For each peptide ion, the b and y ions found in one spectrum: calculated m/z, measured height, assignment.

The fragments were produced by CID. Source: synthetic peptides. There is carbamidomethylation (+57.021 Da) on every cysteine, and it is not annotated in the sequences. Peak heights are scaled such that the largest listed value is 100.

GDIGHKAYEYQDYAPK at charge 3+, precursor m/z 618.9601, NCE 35
244.166 23 y2
286.140 4 b3
297.150 1 y5(2+)
315.203 9 y3
340.180 1 b7(2+)
343.161 14 b4
361.179 4 y6(2+)
421.711 10 b8(2+)
442.711 13 y7(2+)
478.266 48 y4
480.220 8 b5
486.233 16 b9(2+)
507.232 3 y8(2+)
567.764 30 b10(2+)
588.764 10 y9(2+)
593.293 39 y5
608.315 7 b6
624.283 1 y10(2+)
631.794 5 b11(2+)
679.352 12 b7
688.330 23 y11(2+)
689.307 69 b12(2+)
721.352 39 y6
756.859 39 y12(2+)
770.839 7 b13(2+)
785.370 100 y13(2+)
806.357 30 b14(2+)
841.912 27 y14(2+)
842.416 27 b8
854.884 6 b15(2+)
884.415 41 y7
899.426 3 y15(2+)
971.458 14 b9
1013.457 9 y8
1134.521 3 b10
1176.521 3 y9
1247.558 4 y10
1262.580 1 b11
1375.653 1 y11
1377.607 1 b12
1540.670 1 b13
1611.707 1 b14

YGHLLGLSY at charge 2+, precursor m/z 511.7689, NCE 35
182.081 36 y1
221.092 1 b2
269.113 77 y2
292.663 1 b5(2+)
321.174 1 b6(2+)
358.151 4 b3
377.716 2 b7(2+)
382.197 3 y3
401.727 1 y7(2+)
421.232 28 b8(2+)
430.237 1 y8(2+)
439.219 10 y4
471.235 11 b4
552.303 8 y5
584.319 34 b5
641.341 7 b6
665.387 2 y6
754.425 100 b7
802.446 1 y7
841.457 66 b8
859.467 2 y8

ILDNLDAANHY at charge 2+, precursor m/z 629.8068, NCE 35
182.081 1 y1
227.175 16 b2
319.140 6 y2
342.202 10 b3
402.188 1 y7(2+)
433.183 15 y3
456.245 17 b4
459.209 1 y8(2+)
504.220 29 y4
516.723 3 y9(2+)
539.270 10 b10(2+)
569.329 26 b5
573.265 12 y10(2+)
575.257 34 y5
684.356 14 b6
690.284 100 y6
755.393 5 b7
803.368 19 y7
826.430 6 b8
917.411 19 y8
940.473 2 b9
1032.438 89 y9
1077.532 2 b10
1145.522 7 y10

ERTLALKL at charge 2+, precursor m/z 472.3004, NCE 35
250.645 1 b4(2+)
260.197 12 y2
286.151 1 b2
286.164 1 b5(2+)
329.729 1 y6(2+)
342.706 1 b6(2+)
373.281 3 y3
387.199 1 b3
406.753 14 b7(2+)
407.779 16 y7(2+)
444.318 2 y4
500.283 3 b4
557.402 1 y5
571.320 18 b5
658.450 1 y6
684.404 100 b6
812.499 9 b7
814.551 1 y7

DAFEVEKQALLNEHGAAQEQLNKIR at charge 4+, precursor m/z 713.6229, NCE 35
215.147 1 y5(3+)
257.833 2 y6(3+)
288.203 9 y2
322.216 4 y5(2+)
334.140 8 b3
367.212 1 y9(3+)
386.245 9 y6(2+)
390.891 1 y10(3+)
409.898 1 y11(3+)
410.198 1 b7(2+)
416.298 8 y3
450.767 6 y7(2+)
455.585 29 y12(3+)
463.182 14 b4
474.227 7 b8(2+)
509.746 8 b9(2+)
514.796 3 y8(2+)
530.341 34 y4
536.613 15 y14(3+)
542.270 2 b14(3+)
550.315 10 y9(2+)
561.278 1 b15(3+)
562.251 10 b5
566.288 7 b10(2+)
574.308 25 y15(3+)
584.957 2 b16(3+)
585.833 9 y10(2+)
608.636 3 b17(3+)
612.003 10 y16(3+)
614.344 80 y11(2+)
622.830 5 b11(2+)
635.682 12 y17(3+)
643.425 30 y5
651.322 10 b18(3+)
678.368 10 y18(3+)
679.851 4 b12(2+)
682.873 95 y12(2+)
691.293 12 b6
694.336 8 b19(3+)
737.022 3 b20(3+)
744.372 10 b13(2+)
747.395 23 y13(2+)
771.484 17 y6
774.717 4 b21(3+)
797.103 82 y21(3+)
804.416 100 y14(2+)
812.902 18 b14(2+)
819.388 6 b7
841.413 8 b15(2+)
855.430 5 b23(3+)
860.958 74 y15(2+)
876.931 11 b16(2+)
889.140 41 y23(3+)
900.526 15 y7
912.450 21 b17(2+)
912.819 21 y24(3+)
917.500 28 y16(2+)
947.447 11 b8
953.019 25 y17(2+)
976.479 21 b18(2+)
1017.048 23 y18(2+)
1018.484 29 b9
1028.585 5 y8
1041.000 26 b19(2+)
1081.095 2 y19(2+)
1099.622 4 y9
1105.030 13 b20(2+)
1131.568 18 b10
1145.617 1 y20(2+)
1161.572 2 b21(2+)
1170.659 3 y10
1218.593 3 b22(2+)
1227.680 5 y11
1244.652 7 b11
1282.641 1 b23(2+)
1358.695 1 b12
1364.739 1 y12
1487.738 2 b13
1493.782 1 y13
1607.825 1 y14
1624.797 1 b14
1823.892 1 b17

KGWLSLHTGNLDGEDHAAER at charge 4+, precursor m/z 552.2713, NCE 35
175.119 5 y1
186.124 1 b2
188.103 1 y3(2+)
195.103 1 y5(3+)
233.445 1 y6(3+)
243.147 1 b4(2+)
276.460 1 y7(3+)
292.151 24 y5(2+)
295.467 1 y8(3+)
304.162 3 y2
308.508 1 b8(3+)
343.205 1 b6(2+)
349.664 35 y6(2+)
371.504 2 y10(3+)
372.203 3 b3
375.199 20 y3
403.224 6 b11(3+)
409.518 2 y11(3+)
411.735 17 b7(2+)
414.186 3 y7(2+)
428.525 1 y12(3+)
442.696 86 y8(2+)
446.236 33 y4
460.574 3 b13(3+)
462.208 24 y13(3+)
462.259 24 b8(2+)
485.287 3 b4
490.769 5 b9(2+)
500.210 13 y9(2+)
503.588 4 b14(3+)
507.894 20 y14(3+)
545.589 2 y15(3+)
547.791 1 b10(2+)
572.319 15 b5
574.599 14 y16(3+)
583.295 11 y5
587.617 18 b16(3+)
604.333 7 b11(2+)
611.296 12 b17(3+)
612.294 16 y17(3+)
613.773 11 y11(2+)
634.975 5 b18(3+)
642.284 28 y12(2+)
661.846 47 b12(2+)
674.321 20 y18(3+)
677.989 6 b19(3+)
685.403 22 b6
690.357 6 b13(2+)
692.808 100 y13(2+)
693.328 100 y19(3+)
698.322 9 y6
754.878 22 b14(2+)
761.337 15 y14(2+)
812.392 18 b15(2+)
817.880 4 y15(2+)
822.462 5 b7
827.364 2 y7
861.396 12 y16(2+)
880.921 1 b16(2+)
884.386 9 y8
916.440 1 b17(2+)
917.938 3 y17(2+)
923.510 1 b8
951.958 1 b18(2+)
980.531 1 b9
999.413 6 y9
1010.977 1 y18(2+)
1016.480 1 b19(2+)
1039.488 1 y19(2+)
1094.574 1 b10
1112.497 1 y10
1207.658 1 b11
1226.540 1 y11
1283.561 1 y12
1384.609 1 y13